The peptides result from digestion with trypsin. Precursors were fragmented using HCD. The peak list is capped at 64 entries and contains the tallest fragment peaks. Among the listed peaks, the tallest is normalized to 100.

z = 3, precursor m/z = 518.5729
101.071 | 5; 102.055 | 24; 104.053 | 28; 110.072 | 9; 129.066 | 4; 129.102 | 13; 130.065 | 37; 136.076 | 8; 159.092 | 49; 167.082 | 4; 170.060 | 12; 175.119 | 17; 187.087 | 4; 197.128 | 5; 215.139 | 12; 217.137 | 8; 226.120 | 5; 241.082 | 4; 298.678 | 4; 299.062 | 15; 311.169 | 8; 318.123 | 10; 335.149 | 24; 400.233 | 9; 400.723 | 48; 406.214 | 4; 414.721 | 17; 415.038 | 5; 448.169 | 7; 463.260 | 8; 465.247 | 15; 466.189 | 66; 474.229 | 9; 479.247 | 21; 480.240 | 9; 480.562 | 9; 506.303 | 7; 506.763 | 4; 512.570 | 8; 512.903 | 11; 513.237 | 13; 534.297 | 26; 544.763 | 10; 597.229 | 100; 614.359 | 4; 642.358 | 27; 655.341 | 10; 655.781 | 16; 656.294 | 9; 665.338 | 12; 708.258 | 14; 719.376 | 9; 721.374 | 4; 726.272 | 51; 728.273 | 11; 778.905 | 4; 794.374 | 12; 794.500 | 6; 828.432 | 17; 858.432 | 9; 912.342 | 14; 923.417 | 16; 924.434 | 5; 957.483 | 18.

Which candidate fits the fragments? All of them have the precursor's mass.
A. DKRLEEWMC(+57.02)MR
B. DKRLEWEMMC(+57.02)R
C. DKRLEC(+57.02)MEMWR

B
The counts of b and y ions that match are 10 for A, 14 for B and 5 for C.

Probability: 99%
Peak identities:
  102.055 imm(E)
  104.053 imm(M)
  159.092 imm(W)
  175.119 y(1)
  226.120 b(2)-H2O
  318.123 y(2)-NH3
  335.149 y(2)
  400.233 b(3)
  406.214 b(6)-NH3^2
  414.721 b(6)^2
  448.169 y(6)-NH3^2
  466.189 y(3)
  479.247 b(7)^2
  512.570 precursor-H2O^3
  512.903 precursor-NH3^3
  513.237 precursor-NH3^3 13C
  544.763 b(8)^2
  597.229 y(4)
  614.359 a(5)
  642.358 b(5)
  655.781 y(9)^2
  708.258 y(5)-H2O
  726.272 y(5)
  828.432 b(6)
  912.342 y(6)
  957.483 b(7)